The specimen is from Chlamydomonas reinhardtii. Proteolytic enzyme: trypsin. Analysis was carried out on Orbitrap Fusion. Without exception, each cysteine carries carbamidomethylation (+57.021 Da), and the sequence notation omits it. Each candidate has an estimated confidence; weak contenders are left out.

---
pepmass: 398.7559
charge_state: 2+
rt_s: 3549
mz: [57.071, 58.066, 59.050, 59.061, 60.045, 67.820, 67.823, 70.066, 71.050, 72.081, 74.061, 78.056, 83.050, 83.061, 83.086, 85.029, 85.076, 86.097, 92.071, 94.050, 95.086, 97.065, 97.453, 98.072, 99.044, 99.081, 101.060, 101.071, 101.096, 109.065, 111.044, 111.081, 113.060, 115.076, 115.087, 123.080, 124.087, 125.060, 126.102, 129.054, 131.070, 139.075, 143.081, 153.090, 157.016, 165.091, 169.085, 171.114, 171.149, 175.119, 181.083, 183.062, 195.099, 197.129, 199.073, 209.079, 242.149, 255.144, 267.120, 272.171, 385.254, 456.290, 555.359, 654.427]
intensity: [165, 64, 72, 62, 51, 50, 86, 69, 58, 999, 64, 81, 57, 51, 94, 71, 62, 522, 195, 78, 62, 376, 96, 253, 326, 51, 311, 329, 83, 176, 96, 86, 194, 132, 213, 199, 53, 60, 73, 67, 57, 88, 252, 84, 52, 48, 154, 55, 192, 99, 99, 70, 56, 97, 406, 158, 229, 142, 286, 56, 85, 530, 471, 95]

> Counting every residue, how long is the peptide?
Its length is 8 residues.

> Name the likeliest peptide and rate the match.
{"AAVVALPR": "very high"}

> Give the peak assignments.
{"imm P": 70.066, "imm V": 72.081, "imm L/I": 86.097, "a2": 115.087, "b2": 143.081, "y1": 175.119, "b3": 242.149, "y2-NH3": 255.144, "y2": 272.171, "y3": 385.254, "y4": 456.290, "y5": 555.359, "y6": 654.427}

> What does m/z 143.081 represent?
Identity of m/z 143.081: b2 - the first 2 residues (AA), charge 1+.

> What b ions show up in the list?
b2 and b3.